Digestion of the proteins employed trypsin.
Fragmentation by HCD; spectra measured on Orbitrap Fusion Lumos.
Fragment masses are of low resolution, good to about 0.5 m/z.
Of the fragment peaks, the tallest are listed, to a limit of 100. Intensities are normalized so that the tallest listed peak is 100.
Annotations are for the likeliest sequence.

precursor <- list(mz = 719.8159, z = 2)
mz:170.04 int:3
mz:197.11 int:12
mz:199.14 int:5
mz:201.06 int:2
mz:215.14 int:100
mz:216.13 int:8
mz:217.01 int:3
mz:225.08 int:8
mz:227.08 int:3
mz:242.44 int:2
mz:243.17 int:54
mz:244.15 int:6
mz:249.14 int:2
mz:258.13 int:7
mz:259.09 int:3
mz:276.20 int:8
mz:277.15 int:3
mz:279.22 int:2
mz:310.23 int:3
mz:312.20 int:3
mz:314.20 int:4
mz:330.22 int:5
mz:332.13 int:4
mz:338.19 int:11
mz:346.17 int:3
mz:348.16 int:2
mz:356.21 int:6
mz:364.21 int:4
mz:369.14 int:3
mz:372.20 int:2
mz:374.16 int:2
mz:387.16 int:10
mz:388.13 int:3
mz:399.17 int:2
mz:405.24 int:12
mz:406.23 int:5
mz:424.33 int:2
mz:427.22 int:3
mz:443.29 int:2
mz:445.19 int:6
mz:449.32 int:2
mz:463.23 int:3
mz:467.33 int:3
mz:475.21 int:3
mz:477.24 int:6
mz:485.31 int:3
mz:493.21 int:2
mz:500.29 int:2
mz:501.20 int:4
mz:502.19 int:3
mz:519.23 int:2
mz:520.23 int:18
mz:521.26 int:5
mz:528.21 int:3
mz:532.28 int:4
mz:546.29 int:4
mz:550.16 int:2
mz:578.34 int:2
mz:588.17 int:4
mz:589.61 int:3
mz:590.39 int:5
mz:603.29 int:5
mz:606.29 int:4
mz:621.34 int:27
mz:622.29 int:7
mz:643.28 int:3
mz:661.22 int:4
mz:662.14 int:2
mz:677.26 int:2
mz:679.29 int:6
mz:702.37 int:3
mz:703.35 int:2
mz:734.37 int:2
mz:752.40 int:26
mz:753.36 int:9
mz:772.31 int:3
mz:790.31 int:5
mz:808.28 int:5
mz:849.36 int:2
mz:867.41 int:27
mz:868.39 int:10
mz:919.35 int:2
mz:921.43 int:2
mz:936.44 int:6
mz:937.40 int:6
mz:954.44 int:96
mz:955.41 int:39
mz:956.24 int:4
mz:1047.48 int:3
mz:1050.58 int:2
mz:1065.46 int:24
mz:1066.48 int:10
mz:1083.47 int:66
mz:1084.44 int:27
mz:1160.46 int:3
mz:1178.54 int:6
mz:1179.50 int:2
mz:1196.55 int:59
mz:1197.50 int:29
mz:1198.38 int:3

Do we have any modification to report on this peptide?
Modifications to report: none.

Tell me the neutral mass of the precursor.
1437.617 Da, i.e. (m/z − 1.00728) × 2.

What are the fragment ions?
y(2) 276.20, y(3) 405.24, y(4) 520.23, y(5) 621.34, y(6) 752.40, y(7) 867.41, y(8) 954.44, y(9) 1083.47, y(10) 1196.55, b(2) 243.17, b(3) 356.21, b(4) 485.31, y(3)-H2O 387.16, y(5)-H2O 603.29, y(6)-H2O 734.37, y(7)-H2O 849.36, y(8)-H2O 936.44, y(9)-H2O 1065.46, y(10)-H2O 1178.54, b(2)-H2O 225.08, b(3)-H2O 338.19, b(4)-H2O 467.33, a(2) 215.14, y(3)+i 406.23, y(4)+i 521.26, y(5)+i 622.29, y(6)+i 753.36, y(7)+i 868.39, y(8)+i 955.41, y(9)+i 1084.44, y(10)+i 1197.50

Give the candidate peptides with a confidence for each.
EILESDMTDEEK
Match probability: 0.99

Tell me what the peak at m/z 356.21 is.
m/z 356.21, ion b(3), the first 3 residues (EIL), charge 1+.

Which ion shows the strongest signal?
m/z 215.14 is labelled a(2), which refers to the first 2 residues (EI), charge 1+, minus CO.

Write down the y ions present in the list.
y2, y3, y4, y5, y6, y7, y8, y9 and y10.